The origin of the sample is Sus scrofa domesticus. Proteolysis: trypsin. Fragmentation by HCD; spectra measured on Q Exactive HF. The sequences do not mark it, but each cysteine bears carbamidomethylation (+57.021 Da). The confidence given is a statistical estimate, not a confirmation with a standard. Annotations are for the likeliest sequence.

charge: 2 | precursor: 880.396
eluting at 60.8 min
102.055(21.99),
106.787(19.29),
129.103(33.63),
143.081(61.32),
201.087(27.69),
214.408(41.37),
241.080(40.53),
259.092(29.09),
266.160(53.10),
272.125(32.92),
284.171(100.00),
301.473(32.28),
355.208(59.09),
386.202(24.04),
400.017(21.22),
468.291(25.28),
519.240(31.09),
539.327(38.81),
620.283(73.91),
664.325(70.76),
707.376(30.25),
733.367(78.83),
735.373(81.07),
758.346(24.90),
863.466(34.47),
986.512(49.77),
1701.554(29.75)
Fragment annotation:
519.240	y4
620.283	y5
733.367	y6
986.512	y9
143.081	b2
272.125	b3
129.103	y1-H2O
386.202	y3-H2O
102.055	Imm-E
Sequence: AAEEEEDGPVLTDEQK (fairly confident, 90%)
Theoretical neutral mass: 1758.7796 Da
Bond coverage: 6 of 15
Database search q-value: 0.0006
Protein's organism: Sus scrofa